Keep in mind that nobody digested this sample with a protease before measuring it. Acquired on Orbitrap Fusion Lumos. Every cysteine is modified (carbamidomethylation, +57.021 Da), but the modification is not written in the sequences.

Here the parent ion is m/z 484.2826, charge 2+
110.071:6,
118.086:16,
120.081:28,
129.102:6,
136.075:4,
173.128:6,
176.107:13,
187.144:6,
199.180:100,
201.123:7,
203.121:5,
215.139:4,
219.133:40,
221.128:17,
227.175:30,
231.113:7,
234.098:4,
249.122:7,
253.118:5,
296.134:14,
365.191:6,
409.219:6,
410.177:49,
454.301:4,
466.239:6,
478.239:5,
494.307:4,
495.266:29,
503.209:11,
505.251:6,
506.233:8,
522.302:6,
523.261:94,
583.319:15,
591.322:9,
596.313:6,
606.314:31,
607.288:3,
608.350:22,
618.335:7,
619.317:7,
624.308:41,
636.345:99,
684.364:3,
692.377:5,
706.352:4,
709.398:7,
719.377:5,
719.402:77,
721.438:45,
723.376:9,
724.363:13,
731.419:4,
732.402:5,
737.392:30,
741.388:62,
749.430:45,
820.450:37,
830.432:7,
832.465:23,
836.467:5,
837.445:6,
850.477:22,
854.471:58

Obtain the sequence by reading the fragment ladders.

The precursor at m/z 484.2826, charge 2+, has a neutral mass of 966.551 Da.

Reading the y ions from the C-terminus, with water plus a proton (19.018) as the start:
y1 118.086: +99.068 = V
y2 219.133: +101.047 = T
y? 583.319: +364.186 = an unassigned stretch
y? 684.364: +101.045 = T
y? 741.388: +57.024 = G
y? 854.471: +113.083 = L/I
Delta mass, final y ion to intact peptide (MH+): 113.09 = L/I

From the N-terminus, the b series, with one proton (1.007) as its origin:
b2 227.175: +226.168 = a gap consistent with L/I + L/I
b? 522.302: +295.127 = an unassigned stretch
b? 636.345: +114.043 = N
b? 749.430: +113.085 = L/I
b? 850.477: +101.047 = T
MH+ less water exceeds the last b ion by 99.07, corresponding to V

Joining the ladders at b 522.302 and y 583.319: 137.06 = H

Match: ILGTHNITV, calculated mass 966.550 Da. The steps do not tell L from I, so the letters chosen there are not shown by the ladders.

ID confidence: firm, 99%
Peaks accounted for:
  110.071 immonium H
  118.086 y1
  187.144 int IT-CO
  199.180 a2
  201.123 y2-H2O
  215.139 int IT
  219.133 y2
  227.175 b2
  296.134 int GTH
  365.191 int HNI
  409.219 int LGTH
  410.177 int GTHN
  466.239 int THNI
  494.307 a5
  522.302 b5
  583.319 y5
  608.350 a6
  618.335 b6-H2O
  619.317 b6-NH3
  636.345 b6
  684.364 y6
  721.438 a7
  723.376 y7-H2O
  724.363 y7-NH3
  731.419 b7-H2O
  732.402 b7-NH3
  741.388 y7
  749.430 b7
  832.465 b8-H2O
  836.467 y8-H2O
  837.445 y8-NH3
  850.477 b8
  854.471 y8